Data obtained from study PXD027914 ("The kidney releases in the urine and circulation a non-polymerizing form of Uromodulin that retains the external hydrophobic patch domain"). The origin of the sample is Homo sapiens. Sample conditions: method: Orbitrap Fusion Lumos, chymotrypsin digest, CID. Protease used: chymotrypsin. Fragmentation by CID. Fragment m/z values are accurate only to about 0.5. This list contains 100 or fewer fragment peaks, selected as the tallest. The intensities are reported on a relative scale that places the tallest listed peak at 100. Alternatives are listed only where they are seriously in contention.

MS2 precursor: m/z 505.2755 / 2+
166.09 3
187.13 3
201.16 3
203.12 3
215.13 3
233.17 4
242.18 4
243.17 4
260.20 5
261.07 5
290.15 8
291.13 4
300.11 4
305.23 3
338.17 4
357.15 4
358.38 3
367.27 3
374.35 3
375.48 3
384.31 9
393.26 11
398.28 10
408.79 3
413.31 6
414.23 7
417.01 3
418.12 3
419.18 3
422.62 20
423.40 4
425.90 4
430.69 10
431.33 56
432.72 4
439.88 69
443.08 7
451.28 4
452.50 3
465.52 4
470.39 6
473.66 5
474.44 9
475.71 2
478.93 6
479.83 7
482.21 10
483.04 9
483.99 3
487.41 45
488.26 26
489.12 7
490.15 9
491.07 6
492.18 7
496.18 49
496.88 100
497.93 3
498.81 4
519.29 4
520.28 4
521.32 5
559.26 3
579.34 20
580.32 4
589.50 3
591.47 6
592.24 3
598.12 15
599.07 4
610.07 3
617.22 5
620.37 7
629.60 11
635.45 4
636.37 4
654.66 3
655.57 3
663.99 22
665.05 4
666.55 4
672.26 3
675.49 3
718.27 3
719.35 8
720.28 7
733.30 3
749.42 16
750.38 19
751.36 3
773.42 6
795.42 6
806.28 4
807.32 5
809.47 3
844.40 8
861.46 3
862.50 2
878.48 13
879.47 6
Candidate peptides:
1. SLHLQGNQL, high, 99%
Modifications: none | Calculated mass: 1008.5352 Da | Mass error: +1.2 ppm | Matched intensity: 31% | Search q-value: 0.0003 | Source protein: Carboxypeptidase N subunit 2 (CPN2, P22792) | Residues: 149-157 | Specificity: one end was not made by the enzyme
Matched peaks: 201.16 (b2) | 260.20 (y2) | 338.17 (b3) | 374.35 (y3) | 431.33 (y4) | 439.88 (b8++) | 451.28 (b4) | 496.18 (parent-H2O++) | 559.26 (y5) | 579.34 (b5) | 580.32 (b5 isotope) | 636.37 (b6) | 750.38 (b7) | 751.36 (b7 isotope) | 809.47 (y7) | 861.46 (b8-NH3) | 862.50 (b8-NH3 isotope) | 878.48 (b8) | 879.47 (b8 isotope)